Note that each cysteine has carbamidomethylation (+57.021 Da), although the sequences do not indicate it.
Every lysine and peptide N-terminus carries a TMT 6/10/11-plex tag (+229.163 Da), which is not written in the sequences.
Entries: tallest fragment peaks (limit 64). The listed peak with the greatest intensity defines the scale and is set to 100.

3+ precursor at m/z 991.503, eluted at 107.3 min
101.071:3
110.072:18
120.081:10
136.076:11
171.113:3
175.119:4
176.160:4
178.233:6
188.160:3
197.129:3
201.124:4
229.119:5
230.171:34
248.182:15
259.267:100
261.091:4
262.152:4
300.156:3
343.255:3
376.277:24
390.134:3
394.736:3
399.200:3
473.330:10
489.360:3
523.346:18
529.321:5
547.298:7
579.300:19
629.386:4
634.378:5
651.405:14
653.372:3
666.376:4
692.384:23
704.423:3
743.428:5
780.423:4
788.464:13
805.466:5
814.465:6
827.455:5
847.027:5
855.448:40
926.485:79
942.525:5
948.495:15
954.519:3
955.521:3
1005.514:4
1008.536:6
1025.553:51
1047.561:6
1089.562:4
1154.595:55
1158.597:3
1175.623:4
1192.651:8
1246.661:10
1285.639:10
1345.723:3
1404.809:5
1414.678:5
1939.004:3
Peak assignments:
| m/z | ion |
|---|---|
| 376.277 | y_1 +K |
| 523.346 | y_2 +F |
| 651.405 | y_3 +Q |
| 788.464 | y_4 +H |
| 394.736 | y_4(2+) |
| 948.495 | y_5 +C |
| 1047.561 | y_6 +V |
| 1175.623 | y_7 +Q |
| 1246.661 | y_8 +A |
| 1345.723 | y_9 +V |
| 579.300 | b_3 +FSD |
| 692.384 | b_4 +L |
| 855.448 | b_5 +Y |
| 926.485 | b_6 +A |
| 1025.553 | b_7 +V |
| 1154.595 | b_8 +E |
| 1285.639 | b_9 +M |
| 1414.678 | b_10 +E |
| 634.378 | y_3-17 |
| 1158.597 | y_7-17 |
| 827.455 | a_5 |
| 171.113 | int. AV |
| 201.124 | int. DL-28 |
| 229.119 | int. DL |
| 261.091 | int. EM |
| 300.156 | int. AVE |
| 390.134 | int. EME |
| 101.071 | Imm-Q |
| 110.072 | Imm-H |
| 120.081 | Imm-F |
| 136.076 | Imm-Y |
| 230.171 | whole tag |
Possible peptides:
  FSDLYAVEMEAAAVAQVCHQFK, near certain
Molecular formula: C128[13C]8H208N30[15N]2O38S2; Theoretical neutral mass: 2971.4978 Da; Share of listed intensity explained: 67%; Backbone bonds with an ion: 17 of 21; Protein: 5'-methylthioadenosine/S-adenosylhomocysteine nucleosidase (mtnN, O32028); Position in protein: 166-187; Neutral mass: 2971.487 Da; Stretches of unproven order: F1-D3

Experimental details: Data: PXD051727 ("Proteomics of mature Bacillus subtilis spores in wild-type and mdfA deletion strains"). This one is from Bacillus subtilis PY79. Sample conditions: strain: PY79; material: mature spores; extract: high pH reversed-phase peptide fraction; fraction: 5. For digestion, trypsin was used. Instrument: Orbitrap Fusion.